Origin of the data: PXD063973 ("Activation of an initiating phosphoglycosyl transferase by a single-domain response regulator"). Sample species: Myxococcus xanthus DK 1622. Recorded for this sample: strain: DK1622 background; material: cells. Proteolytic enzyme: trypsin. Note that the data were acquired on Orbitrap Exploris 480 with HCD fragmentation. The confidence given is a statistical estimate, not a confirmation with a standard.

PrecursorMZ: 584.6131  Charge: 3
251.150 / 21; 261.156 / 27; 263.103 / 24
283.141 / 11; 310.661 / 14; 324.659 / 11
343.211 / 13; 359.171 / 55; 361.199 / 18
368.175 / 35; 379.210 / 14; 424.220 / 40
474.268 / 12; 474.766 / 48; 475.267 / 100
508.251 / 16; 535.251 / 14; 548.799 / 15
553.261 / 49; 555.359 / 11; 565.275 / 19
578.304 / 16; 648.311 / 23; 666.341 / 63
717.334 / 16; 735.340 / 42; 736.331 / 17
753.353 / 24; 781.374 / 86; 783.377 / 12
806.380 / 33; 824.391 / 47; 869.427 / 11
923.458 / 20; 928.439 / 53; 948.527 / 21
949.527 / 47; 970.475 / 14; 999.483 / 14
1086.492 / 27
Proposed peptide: HLQEGTSAFDIEYNK (secure)
Chemical formula: C77H114N20O27
Share of listed intensity explained: 63%
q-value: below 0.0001
Source protein: DUF507 domain-containing protein (MXAN_2634, Q1D920)
Position in protein: 146-160
Measured neutral mass: 1750.817 Da
Labelled peaks: 261.156 = y2 | 424.220 = y3 | 553.261 = y4 | 666.341 = y5 | 781.374 = y6 | 928.439 = y7 | 999.483 = y8 | 251.150 = b2 | 379.210 = b3 | 508.251 = b4 | 565.275 = b5 | 283.141 = b5^2 | 753.353 = b7 | 824.391 = b8 | 1086.492 = b10 | 535.251 = y4-H2O | 361.199 = b3-H2O | 648.311 = b6-H2O | 324.659 = b6-H2O^2 | 735.340 = b7-H2O | 736.331 = b7-NH3 | 368.175 = b7-H2O^2 | 806.380 = b8-H2O | 263.103 = int. FD